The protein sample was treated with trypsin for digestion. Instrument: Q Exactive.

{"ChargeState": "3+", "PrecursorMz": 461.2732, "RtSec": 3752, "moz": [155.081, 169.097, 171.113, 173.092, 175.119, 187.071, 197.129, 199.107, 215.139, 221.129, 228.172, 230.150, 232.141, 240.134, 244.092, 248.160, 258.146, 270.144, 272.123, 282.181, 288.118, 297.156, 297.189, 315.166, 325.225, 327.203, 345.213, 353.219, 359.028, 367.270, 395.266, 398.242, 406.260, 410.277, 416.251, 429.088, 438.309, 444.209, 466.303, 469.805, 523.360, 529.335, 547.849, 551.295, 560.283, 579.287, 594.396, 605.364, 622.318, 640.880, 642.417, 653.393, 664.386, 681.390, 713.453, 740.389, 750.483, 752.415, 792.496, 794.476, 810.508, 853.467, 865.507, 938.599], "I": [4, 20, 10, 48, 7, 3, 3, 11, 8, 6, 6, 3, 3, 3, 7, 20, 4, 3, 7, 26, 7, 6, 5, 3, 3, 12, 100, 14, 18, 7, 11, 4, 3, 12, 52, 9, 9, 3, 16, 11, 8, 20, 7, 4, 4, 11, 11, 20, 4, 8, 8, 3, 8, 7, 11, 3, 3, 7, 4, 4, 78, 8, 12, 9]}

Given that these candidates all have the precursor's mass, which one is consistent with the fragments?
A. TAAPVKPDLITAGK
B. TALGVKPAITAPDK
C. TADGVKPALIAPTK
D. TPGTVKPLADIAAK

C, sequence TADGVKPALIAPTK.

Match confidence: 0.99
Peaks accounted for:
m/z 155.081: b2-H2O
m/z 169.097: int PA
m/z 171.113: int PT-CO
m/z 173.092: b2
m/z 187.071: int AD
m/z 199.107: int PT
m/z 228.172: int VK
m/z 230.150: y2-H2O
m/z 244.092: int ADG
m/z 248.160: y2
m/z 270.144: int APT
m/z 272.123: int DGV
m/z 282.181: int PAL
m/z 288.118: b3
m/z 297.189: int KPA
m/z 325.225: int VKP
m/z 327.203: y3-H2O
m/z 345.213: y3
m/z 395.266: int PALI
m/z 398.242: y4-H2O
m/z 410.277: int KPAL
m/z 416.251: y4
m/z 444.209: b5
m/z 466.303: int PALIA
m/z 469.805: y9++
m/z 529.335: y5
m/z 547.849: y11++
m/z 605.364: y12++
m/z 640.880: y13++
m/z 642.417: y6
m/z 713.453: y7
m/z 740.389: b8
m/z 792.496: y8-H2O
m/z 810.508: y8
m/z 853.467: b9
m/z 938.599: y9